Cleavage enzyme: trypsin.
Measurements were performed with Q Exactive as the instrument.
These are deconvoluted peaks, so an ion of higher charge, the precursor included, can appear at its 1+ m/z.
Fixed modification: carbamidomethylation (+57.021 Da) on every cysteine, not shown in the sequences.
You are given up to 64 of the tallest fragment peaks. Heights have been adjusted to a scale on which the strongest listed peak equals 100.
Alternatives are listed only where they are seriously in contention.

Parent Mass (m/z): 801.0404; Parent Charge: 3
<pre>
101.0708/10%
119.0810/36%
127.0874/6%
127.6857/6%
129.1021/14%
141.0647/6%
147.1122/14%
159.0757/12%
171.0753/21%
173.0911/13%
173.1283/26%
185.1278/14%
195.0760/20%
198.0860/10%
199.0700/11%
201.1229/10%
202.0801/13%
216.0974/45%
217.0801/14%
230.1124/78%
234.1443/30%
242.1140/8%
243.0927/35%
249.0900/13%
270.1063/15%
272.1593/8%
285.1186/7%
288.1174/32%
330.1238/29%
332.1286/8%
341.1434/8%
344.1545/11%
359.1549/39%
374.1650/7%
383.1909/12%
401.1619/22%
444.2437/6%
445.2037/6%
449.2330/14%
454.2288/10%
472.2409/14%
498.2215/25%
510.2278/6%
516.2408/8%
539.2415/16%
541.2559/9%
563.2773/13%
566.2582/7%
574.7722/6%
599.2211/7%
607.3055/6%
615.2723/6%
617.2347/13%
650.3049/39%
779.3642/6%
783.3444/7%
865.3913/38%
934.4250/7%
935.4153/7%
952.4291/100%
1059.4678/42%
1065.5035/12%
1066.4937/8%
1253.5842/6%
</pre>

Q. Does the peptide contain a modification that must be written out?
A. No, nothing to report.

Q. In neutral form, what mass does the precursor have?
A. A neutral mass of 2400.099 Da follows from (m/z − 1.00728) × 3.

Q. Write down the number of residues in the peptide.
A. 24 amino acid residues.

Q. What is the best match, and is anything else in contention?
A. TQNTASTATNSASTLSSQSNSQSK
Confidence: 0.99

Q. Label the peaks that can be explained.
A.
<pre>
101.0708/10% imm. Q
119.0810/36% none
127.0874/6% none
127.6857/6% none
129.1021/14% y1-18
141.0647/6% AS-18 internal
147.1122/14% y1
159.0757/12% AS internal
171.0753/21% none
173.0911/13% y3-17(2+)
173.1283/26% LS-28 internal
185.1278/14% none
195.0760/20% none
198.0860/10% NT-18 internal
199.0700/11% none
201.1229/10% LS internal
202.0801/13% NS internal
216.0974/45% NT internal
217.0801/14% none
230.1124/78% b2
234.1443/30% y2
242.1140/8% none
243.0927/35% none
249.0900/13% none
270.1063/15% none
272.1593/8% none
285.1186/7% none
288.1174/32% none
330.1238/29% none
332.1286/8% none
341.1434/8% none
344.1545/11% b3
359.1549/39% none
374.1650/7% NTAS internal
383.1909/12% none
401.1619/22% none
444.2437/6% none
445.2037/6% b4
449.2330/14% y4
454.2288/10% none
472.2409/14% none
498.2215/25% b5-18
510.2278/6% none
516.2408/8% b5
539.2415/16% none
541.2559/9% none
563.2773/13% y5
566.2582/7% none
574.7722/6% y11-18(2+)
599.2211/7% none
607.3055/6% none
615.2723/6% none
617.2347/13% none
650.3049/39% y6
779.3642/6% none
783.3444/7% none
865.3913/38% y8
934.4250/7% y9-18
935.4153/7% y9-17
952.4291/100% y9
1059.4678/42% b11-18
1065.5035/12% y10
1066.4937/8% none
1253.5842/6% y12
</pre>

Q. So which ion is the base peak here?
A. The peak at m/z 952.4291 is the ion y9, which here means the last 9 residues (SSQSNSQSK), charge 1+.

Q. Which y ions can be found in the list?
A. y1, y2, y4, y5, y6, y8, y9, y10 and y12.

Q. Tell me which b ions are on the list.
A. b2, b3, b4 and b5.